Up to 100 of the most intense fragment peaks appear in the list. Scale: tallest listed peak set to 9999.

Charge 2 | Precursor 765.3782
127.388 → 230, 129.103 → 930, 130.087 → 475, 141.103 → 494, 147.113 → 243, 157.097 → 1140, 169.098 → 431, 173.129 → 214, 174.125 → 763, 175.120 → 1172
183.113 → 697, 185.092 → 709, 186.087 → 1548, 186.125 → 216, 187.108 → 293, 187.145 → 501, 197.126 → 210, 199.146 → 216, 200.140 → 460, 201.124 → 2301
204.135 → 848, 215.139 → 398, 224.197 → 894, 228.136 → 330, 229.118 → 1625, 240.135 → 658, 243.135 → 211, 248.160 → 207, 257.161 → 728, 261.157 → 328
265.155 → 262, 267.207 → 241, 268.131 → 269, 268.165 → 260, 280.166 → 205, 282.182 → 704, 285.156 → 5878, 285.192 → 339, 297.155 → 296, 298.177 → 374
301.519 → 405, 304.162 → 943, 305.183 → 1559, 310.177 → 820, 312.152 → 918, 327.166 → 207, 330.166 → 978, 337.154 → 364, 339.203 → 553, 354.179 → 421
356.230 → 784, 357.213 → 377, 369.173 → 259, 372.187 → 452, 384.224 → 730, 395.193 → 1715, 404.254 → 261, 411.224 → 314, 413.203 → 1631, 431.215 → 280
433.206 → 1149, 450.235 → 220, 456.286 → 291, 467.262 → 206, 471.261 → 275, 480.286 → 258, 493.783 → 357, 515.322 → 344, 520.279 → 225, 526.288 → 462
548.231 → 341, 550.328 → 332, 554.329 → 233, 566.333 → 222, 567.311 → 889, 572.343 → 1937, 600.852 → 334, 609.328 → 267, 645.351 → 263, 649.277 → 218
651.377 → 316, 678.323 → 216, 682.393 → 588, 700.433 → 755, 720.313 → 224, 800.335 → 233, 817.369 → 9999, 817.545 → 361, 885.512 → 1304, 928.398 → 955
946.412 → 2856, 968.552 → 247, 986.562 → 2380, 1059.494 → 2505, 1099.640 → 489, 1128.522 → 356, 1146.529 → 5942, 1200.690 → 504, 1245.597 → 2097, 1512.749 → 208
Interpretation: VGQVSLEPATDEER [firm]
Modified residues: none | Molecular formula: C63H104N18O26 | Theoretical neutral mass: 1528.7369 Da | Error: +3.2 ppm | Explained intensity: 60% | Bond coverage: 12 of 13 | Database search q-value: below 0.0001
Peak labels: a2 at 129.103, PA-CO internal at 141.103, b2 at 157.097, PA internal at 169.098, SL-CO internal at 173.129, y1 at 175.120, SL-H2O internal at 183.113, GQ internal at 186.087, VS internal at 187.108, QV-CO internal at 200.140, SL internal at 201.124, LE-CO internal at 215.139, QV internal at 228.136, LE internal at 243.135, a3 at 257.161, b3-NH3 at 268.131, b3 at 285.156, y2 at 304.162, SLE internal at 330.166, a4 at 356.230, GQVS internal at 372.187, b4 at 384.224, LEPA internal at 411.224, y3 at 433.206, b5 at 471.261, y4 at 548.231, b6-H2O at 566.333, b6-NH3 at 567.311, y5 at 649.277, y12-H2O++ at 678.323, y6 at 720.313, y7 at 817.369, y8-H2O at 928.398, y8 at 946.412, y9 at 1059.494, y10-H2O at 1128.522, y10 at 1146.529, y11 at 1245.597

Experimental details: The origin of the sample is Streptomyces peucetius subsp. caesius. Protease for the digest: trypsin. Instrument: Q Exactive HF, HCD.